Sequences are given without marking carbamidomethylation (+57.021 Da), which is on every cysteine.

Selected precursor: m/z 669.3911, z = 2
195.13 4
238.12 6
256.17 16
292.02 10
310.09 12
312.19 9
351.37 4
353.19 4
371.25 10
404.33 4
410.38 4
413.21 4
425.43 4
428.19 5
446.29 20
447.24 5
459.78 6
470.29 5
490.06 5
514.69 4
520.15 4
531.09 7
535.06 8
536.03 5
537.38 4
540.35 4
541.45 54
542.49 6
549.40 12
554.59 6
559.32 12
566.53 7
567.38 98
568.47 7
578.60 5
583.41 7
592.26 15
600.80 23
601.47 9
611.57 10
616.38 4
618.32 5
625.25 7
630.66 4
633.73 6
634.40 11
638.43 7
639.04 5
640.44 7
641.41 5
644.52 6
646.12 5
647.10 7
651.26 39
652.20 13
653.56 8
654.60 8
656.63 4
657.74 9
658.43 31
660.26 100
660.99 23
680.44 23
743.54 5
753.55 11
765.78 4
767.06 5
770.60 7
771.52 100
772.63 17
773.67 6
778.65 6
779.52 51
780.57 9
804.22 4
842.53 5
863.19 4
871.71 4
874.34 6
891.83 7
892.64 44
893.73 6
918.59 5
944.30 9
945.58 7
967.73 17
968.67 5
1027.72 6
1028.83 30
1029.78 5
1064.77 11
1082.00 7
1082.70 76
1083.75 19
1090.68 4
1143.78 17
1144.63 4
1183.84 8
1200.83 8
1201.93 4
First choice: HGDK(+8)IVLPVDTK(+8) (0.99)
Molecular formula: C47[13C]12H100N12[15N]4O18 | Precursor error: -0.7 ppm | Bond coverage: 10 of 11 | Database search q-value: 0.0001 | From protein: Phosphoglycerate kinase (pgk, A6QF82) | Position in protein: 258-269 | Precursor neutral mass: 1336.768 Da | Residues the ladder does not order: T11-K12
Ion assignments:
y2 +TK(+8) 256.17
y3 +D 371.25
y4 +V 470.29
y5 +P 567.38
y6 +L 680.44
y7 +V 779.52
y8 +I 892.64
y9 +K(+8) 1028.83
y10 +D 1143.78
y11 +G 1200.83
b2 +HG 195.13
b3 +D 310.09
b4 +K(+8) 446.29
b5 +I 559.32
b6 +V 658.43
b7 +L 771.52
b9 +PV 967.73
b10 +D 1082.70
y5-H2O 549.40
b3-H2O 292.02
b4-H2O 428.19
b5-H2O 541.45
b6-H2O 640.44
b7-H2O 753.55
a7 743.54
b11 or y11-NH3 1183.84
precursor-H2O(2+) 660.26
b4 isotope 447.24
b5-H2O isotope 542.49
y5 isotope 568.47
b7 isotope 772.63
y7 isotope 780.57
y8 isotope 893.73
b9 isotope 968.67
y9 isotope 1029.78
b10 isotope 1083.75
y10 isotope 1144.63
y11 isotope 1201.93

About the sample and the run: The biological material was derived from Staphylococcus aureus subsp. aureus str. Newman. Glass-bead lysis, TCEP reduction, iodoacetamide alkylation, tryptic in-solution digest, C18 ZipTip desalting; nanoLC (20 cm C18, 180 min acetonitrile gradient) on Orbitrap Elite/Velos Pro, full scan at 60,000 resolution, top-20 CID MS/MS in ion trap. Enzyme: trypsin. Tandem mass spectra were obtained by CID. MS2 resolution: low (0.5 m/z tolerance).